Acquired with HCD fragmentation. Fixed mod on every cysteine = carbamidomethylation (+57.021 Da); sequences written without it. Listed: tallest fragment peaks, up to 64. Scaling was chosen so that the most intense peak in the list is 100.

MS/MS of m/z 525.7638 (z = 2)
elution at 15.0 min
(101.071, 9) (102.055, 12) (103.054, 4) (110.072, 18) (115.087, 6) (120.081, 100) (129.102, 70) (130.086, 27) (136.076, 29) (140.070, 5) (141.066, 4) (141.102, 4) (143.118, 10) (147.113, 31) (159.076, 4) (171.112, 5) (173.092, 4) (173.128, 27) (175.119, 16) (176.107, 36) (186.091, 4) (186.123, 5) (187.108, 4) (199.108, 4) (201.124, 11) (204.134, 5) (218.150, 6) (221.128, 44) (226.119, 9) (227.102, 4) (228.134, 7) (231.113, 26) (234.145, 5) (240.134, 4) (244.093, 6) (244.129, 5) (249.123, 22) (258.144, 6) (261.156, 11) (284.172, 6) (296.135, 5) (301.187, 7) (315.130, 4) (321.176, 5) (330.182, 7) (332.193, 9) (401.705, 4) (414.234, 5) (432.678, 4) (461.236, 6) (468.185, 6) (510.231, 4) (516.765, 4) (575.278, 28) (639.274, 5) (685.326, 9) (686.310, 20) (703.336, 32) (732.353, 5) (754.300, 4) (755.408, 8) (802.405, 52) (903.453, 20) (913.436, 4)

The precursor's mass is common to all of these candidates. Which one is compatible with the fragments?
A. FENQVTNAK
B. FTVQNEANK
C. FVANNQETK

B, i.e. FTVQNEANK.

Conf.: confident
What each peak is: 101.071 [immonium Q], 102.055 [immonium E], 120.081 [immonium F], 129.102 [y1-H2O], 130.086 [y1-NH3], 147.113 [y1], 173.128 [internal TV-CO], 201.124 [internal TV], 221.128 [a2], 228.134 [internal VQ], 231.113 [b2-H2O], 244.093 [internal NE], 244.129 [y2-NH3], 249.123 [b2], 261.156 [y2], 315.130 [internal NEA], 330.182 [b3-H2O], 332.193 [y3], 401.705 [y7^2+], 461.236 [y4], 575.278 [y5], 685.326 [y6-H2O], 686.310 [y6-NH3], 703.336 [y6], 802.405 [y7], 903.453 [y8]